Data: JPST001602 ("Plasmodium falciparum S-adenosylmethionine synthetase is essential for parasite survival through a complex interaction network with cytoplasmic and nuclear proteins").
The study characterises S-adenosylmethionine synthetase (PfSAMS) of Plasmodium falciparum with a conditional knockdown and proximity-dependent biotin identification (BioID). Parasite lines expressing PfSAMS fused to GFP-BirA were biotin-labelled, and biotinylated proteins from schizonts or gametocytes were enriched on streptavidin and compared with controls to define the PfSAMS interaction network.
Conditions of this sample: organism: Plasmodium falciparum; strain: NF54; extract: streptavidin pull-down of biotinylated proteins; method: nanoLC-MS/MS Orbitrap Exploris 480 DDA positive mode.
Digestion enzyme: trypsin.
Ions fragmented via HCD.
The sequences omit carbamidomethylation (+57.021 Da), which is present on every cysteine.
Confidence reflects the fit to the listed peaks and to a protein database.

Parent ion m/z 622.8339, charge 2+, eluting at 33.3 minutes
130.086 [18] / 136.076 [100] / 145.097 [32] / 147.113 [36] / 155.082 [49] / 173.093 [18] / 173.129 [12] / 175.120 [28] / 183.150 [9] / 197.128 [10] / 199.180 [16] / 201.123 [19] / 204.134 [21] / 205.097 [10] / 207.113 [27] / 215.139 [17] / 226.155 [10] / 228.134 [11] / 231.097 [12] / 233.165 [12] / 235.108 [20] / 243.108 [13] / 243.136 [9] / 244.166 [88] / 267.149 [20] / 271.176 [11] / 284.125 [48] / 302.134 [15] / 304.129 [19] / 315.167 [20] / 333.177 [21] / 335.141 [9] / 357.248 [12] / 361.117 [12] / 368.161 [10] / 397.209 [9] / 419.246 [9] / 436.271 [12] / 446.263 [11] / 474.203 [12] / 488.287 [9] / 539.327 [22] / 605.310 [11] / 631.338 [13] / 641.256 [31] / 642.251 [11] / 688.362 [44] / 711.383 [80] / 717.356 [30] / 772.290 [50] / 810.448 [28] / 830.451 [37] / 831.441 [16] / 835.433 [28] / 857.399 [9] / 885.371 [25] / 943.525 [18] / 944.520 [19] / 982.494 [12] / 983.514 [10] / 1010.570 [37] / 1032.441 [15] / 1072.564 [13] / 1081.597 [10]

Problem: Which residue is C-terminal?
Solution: Residue: lysine (K).

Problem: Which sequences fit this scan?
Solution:
1) ATELLNDMLPK - high, 99%

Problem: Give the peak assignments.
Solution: 130.086 (y1-NH3), 145.097 (a2), 147.113 (y1), 155.082 (b2-H2O), 173.093 (b2), 226.155 (y2-H2O), 244.166 (y2), 284.125 (b3-H2O), 302.134 (b3), 357.248 (y3), 361.117 (int. NDM), 397.209 (b4-H2O), 474.203 (int. LNDM), 488.287 (y4), 717.356 (y6), 830.451 (y7), 943.525 (y8), 944.520 (y8 iso1), 1072.564 (y9)
Looks chimeric with: TEHGSEMLFFGNAIEGK, charge 3, m/z 622.96; its peaks: 204.134 (y2), 231.097 (b2), 333.177 (y3), 446.263 (y4), 631.338 (y6), 688.362 (y7), 772.290 (b7), 835.433 (y8), 885.371 (b8), 982.494 (y9), 1032.441 (b9)